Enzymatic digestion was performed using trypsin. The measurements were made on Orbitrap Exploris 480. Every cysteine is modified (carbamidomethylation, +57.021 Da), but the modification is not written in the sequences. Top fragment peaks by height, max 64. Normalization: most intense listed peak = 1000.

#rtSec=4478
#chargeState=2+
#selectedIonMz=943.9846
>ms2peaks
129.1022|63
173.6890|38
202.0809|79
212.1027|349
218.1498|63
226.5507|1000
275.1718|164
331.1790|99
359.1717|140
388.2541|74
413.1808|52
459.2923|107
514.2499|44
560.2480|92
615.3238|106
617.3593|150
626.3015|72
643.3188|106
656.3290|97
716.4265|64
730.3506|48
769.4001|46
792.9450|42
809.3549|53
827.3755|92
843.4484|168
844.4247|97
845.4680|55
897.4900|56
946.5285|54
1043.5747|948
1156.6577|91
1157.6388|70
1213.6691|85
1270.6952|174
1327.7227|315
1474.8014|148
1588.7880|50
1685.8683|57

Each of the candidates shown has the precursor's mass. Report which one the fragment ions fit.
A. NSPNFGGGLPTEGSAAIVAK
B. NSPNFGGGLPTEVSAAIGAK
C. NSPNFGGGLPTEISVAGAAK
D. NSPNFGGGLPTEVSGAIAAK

B (NSPNFGGGLPTEVSAAIGAK). How many b and y ions does each candidate match? 15 for A, 19 for B, 15 for C and 16 for D.

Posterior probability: 99%
Ions assigned:
y1-H2O	129.1022
b2	202.0809
int PN	212.1027
y2	218.1498
y3	275.1718
int PNF	359.1717
y4	388.2541
b4	413.1808
y5	459.2923
int PTEVS	514.2499
b5	560.2480
y7	617.3593
y8	716.4265
b9-NH3	827.3755
y18^2	843.4484
y9	845.4680
y10	946.5285
y11	1043.5747
y12	1156.6577
y13	1213.6691
y14	1270.6952
y15	1327.7227
y16	1474.8014
y18	1685.8683